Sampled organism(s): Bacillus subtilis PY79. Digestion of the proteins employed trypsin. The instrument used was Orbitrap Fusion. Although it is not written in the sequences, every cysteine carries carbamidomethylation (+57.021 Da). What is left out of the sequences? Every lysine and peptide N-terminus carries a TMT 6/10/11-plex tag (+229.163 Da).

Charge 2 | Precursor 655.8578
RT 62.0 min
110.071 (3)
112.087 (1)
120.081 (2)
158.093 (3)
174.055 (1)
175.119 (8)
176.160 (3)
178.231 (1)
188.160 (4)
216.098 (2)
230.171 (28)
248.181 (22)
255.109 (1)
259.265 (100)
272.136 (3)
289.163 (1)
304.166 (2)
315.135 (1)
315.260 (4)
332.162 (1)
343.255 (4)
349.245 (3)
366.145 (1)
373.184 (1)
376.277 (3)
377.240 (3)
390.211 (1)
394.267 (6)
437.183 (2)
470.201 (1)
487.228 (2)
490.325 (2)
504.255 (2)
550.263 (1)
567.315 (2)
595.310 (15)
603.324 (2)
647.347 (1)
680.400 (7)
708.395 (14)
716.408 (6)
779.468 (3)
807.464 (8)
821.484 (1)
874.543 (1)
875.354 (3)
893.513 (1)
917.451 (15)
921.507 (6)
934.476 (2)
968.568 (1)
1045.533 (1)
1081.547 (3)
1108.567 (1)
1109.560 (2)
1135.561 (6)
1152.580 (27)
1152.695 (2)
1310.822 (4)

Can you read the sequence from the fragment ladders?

The precursor's neutral mass is 1309.701 Da, given m/z 655.8578 and charge 2+.

From the C-terminus, the y series, with water plus one proton (19.018) as its origin:
y1 175.119: +156.101 = R
y2 289.163: +114.044 = N
y3 390.211: +101.048 = T
y4 504.255: +114.044 = N
y5 603.324: +99.069 = V
y6 716.408: +113.084 = L/I
y? 934.476: +218.068 = a mass that would fit A + M(+15.99), or M + S
Intact peptide (MH+) less the final y ion: 376.23 = F with the terminal +229.16

Start at 1.007 (a proton) and follow the b series from the N-terminus:
b1 377.240: +376.233 = F with the terminal +229.16
b? 595.310: +218.070 = a mass that would fit A + M(+15.99), or M + S
b? 708.395: +113.085 = L/I
b? 807.464: +99.069 = V
b? 921.507: +114.043 = N
How far from the last b ion to MH+ minus water? 371.19 = unidentified residues

Putting the steps together: F<218.070>LVNTNR. This is not a full sequence. I and L are not distinguished.

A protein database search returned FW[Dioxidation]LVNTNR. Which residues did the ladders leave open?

218.070 Da is W[Dioxidation], whose residues add up to 218.069.
The whole peptide comes to 1309.698 Da, against 1309.701 measured.

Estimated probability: 90%
Marked peaks:
mz,ion
230.17,tag ion
917.45,y7-NH3+
595.31,b2+
708.40,b3+
807.46,b4+
175.12,y1+
680.40,a3+
921.51,b5+
716.41,y6+
377.24,b1+
272.14,y2-NH3+
349.25,a1+
158.09,y1-NH3+
779.47,a4+
567.32,a2+
934.48,y7+
487.23,y4-NH3+
120.08,Imm-F
504.26,y4+
603.32,y5+
112.09,Imm-R-NH3
289.16,y2+
647.35,precursor-NH3++
390.21,y3+
893.51,a5+
373.18,y3-NH3+